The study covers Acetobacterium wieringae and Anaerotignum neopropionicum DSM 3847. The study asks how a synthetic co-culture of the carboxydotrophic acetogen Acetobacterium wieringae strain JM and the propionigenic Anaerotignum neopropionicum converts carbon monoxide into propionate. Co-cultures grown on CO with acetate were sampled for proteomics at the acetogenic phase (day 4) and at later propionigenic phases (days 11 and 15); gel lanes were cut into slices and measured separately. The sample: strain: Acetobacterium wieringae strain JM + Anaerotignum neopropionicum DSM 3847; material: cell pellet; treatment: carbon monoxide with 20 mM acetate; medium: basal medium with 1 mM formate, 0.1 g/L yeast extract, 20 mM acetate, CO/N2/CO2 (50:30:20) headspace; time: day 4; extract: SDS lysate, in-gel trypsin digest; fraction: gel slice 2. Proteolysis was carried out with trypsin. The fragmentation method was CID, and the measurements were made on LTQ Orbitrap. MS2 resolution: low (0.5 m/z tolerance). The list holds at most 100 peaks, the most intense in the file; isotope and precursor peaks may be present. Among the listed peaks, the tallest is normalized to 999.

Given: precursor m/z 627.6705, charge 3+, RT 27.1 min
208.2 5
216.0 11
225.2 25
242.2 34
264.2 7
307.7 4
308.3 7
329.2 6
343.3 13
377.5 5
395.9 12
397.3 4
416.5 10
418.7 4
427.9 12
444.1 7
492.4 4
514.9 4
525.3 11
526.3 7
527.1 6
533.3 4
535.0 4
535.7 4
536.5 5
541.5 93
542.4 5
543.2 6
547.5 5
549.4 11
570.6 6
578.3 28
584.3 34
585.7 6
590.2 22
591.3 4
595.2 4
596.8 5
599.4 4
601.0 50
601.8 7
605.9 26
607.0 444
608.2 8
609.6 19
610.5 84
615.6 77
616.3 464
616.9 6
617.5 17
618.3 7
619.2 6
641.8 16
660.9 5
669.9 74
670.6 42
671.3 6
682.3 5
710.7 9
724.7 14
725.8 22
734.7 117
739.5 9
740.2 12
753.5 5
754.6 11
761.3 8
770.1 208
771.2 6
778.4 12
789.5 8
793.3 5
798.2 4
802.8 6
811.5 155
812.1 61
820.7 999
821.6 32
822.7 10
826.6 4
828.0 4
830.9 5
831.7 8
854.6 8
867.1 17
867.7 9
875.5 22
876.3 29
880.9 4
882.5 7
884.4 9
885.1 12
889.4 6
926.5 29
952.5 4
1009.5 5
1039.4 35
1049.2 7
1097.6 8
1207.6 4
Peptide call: LQTAEGALNETHSILQR 0.99
PTMs: none
Precursor error: +7.7 ppm
Intensity explained: 57%
Cleavages seen: 7 of 16
Neutral mass: 1879.990 Da
Peptide ends: one end was not made by the enzyme
Order not shown by the fragments: G6-A7, L8-H12, S13-R17
Ion assignments: 820.7 = y15(2+), 616.3 = y5, 770.1 = y14(2+), 811.5 = y15-18(2+), 734.7 = y13(2+), 669.9 = y12(2+), 242.2 = b2, 605.9 = y10(2+), 225.2 = b2-17, 875.5 = y16-18(2+), 590.2 = y16(3+)